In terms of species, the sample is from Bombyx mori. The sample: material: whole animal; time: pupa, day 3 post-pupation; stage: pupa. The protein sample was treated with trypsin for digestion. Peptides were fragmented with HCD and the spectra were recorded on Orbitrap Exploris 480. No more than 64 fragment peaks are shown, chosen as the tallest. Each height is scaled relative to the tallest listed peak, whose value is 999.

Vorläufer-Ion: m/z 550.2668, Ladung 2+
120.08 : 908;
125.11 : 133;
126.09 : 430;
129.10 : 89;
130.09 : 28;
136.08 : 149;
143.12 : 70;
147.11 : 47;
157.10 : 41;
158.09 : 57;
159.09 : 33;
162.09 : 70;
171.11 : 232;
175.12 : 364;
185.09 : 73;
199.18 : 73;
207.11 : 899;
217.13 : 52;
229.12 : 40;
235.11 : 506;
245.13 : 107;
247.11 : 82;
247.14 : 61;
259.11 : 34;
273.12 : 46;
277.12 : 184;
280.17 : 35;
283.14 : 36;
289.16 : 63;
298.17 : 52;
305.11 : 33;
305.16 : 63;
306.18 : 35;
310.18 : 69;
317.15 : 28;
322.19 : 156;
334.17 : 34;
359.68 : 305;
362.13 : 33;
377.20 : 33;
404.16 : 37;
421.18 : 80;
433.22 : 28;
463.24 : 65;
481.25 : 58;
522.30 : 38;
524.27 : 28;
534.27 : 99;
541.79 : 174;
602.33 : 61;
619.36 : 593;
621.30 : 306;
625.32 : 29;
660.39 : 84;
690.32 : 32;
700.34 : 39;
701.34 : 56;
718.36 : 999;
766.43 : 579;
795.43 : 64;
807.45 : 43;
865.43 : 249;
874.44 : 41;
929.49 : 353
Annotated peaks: y1+ +R 175.12; y3+ +MD 421.18; y4+ +I 534.27; y5+ +S 621.30; y6+ +P 718.36; y6++ 359.68; y7+ +F 865.43; y7++ 433.22; b2+ +SF 235.11; y1-NH3+ 158.09; y2-NH3+ 273.12; y3-NH3+ 404.16; y6-H2O+ 700.34; y6-NH3+ 701.34; a2+ 207.11; internal-PS-CO 157.10; internal-PS 185.09; internal-FP-CO 217.13; internal-FP 245.13; internal-PSI-H2O 280.17; internal-PSI 298.17; imm F 120.08
Sequence: SFFPSIMDR, 99%
Molecular formula: C50H74N12O14S
Calculated monoisotopic mass: 1098.5168 Da
Precursor mass error: +2.0 ppm
Intensity explained: 54%
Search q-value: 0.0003
Observed mass: 1098.519 Da
Stretches of unproven order: S1-F2, M7-D8